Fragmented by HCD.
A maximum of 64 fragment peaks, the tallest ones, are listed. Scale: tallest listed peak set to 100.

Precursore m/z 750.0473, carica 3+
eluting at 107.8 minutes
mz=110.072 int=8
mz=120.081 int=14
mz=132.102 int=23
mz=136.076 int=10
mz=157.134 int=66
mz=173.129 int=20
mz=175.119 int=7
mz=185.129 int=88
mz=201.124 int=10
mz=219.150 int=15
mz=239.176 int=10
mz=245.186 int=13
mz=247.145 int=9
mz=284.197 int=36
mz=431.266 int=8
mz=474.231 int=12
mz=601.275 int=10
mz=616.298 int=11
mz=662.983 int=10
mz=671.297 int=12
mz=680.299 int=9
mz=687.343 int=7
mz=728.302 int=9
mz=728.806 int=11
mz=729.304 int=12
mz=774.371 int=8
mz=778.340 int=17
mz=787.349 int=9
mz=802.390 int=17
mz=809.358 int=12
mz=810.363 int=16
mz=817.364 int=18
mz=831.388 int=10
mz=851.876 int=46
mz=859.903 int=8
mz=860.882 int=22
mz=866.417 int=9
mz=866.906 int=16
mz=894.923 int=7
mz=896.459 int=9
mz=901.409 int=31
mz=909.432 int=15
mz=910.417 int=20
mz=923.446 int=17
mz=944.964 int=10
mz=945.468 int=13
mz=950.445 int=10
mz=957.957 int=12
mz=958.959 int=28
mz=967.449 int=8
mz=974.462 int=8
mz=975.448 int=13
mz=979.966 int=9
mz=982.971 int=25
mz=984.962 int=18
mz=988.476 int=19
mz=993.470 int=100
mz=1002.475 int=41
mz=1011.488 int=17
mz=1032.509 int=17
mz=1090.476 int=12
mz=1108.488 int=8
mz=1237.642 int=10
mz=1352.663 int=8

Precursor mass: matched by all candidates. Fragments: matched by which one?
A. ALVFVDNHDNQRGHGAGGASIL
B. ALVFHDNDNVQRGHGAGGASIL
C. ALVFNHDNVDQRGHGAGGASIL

Option: A; peptide: ALVFVDNHDNQRGHGAGGASIL. Matches (b and y ions) = 19 for A, 14 for B and 14 for C.

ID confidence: very strong
Marked peaks:
m/z 110.072: immonium H
m/z 120.081: immonium F
m/z 132.102: y1
m/z 157.134: a2
m/z 173.129: int. SI-CO
m/z 185.129: b2
m/z 201.124: int. SI
m/z 219.150: int. VF-CO
m/z 245.186: y2
m/z 247.145: int. VF
m/z 284.197: b3
m/z 431.266: b4
m/z 802.390: b14^2
m/z 859.903: y17^2
m/z 866.417: b16^2
m/z 894.923: b17^2
m/z 896.459: b8
m/z 909.432: y18^2
m/z 923.446: b18^2
m/z 950.445: b19-NH3^2
m/z 958.959: b19^2
m/z 974.462: y19-NH3^2
m/z 982.971: y19^2
m/z 993.470: b9-H2O
m/z 1002.475: b20^2
m/z 1011.488: b9
m/z 1032.509: y20^2
m/z 1237.642: y13
m/z 1352.663: y14